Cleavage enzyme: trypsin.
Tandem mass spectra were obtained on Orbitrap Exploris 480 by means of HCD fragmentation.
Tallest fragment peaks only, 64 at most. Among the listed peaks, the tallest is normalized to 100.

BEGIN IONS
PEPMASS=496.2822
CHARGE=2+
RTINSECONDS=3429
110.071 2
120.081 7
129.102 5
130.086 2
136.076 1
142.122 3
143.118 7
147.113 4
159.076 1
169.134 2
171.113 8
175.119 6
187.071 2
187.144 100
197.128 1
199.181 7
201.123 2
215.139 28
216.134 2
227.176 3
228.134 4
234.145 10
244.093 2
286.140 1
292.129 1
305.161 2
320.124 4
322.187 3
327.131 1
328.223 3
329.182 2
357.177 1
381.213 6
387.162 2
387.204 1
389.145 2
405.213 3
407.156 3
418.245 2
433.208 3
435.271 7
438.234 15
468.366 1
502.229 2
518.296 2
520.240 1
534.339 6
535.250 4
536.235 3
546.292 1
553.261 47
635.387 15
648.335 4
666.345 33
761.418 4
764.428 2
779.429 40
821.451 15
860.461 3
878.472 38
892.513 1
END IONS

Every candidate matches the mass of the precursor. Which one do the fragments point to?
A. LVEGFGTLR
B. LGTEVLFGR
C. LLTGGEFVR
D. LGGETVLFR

Answer D: LGGETVLFR. Match counts for b and y ions: 3 for A, 4 for B, 4 for C and 11 for D.

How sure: very strong, 99%
Peak assignments: y(8) (878.47); y(7) (821.45); y(5) (635.39); b(2) (171.11); a(2) (143.12); Imm-F (120.08); y(3) (435.27); y(1) (175.12); y(4) (534.34); b(3) (228.13); y(2) (322.19); y(8)-H2O (860.46); y(6) (764.43); int. GGE (244.09); y(3)-NH3 (418.25); a(4) (329.18); y(2)-NH3 (305.16); b(4) (357.18)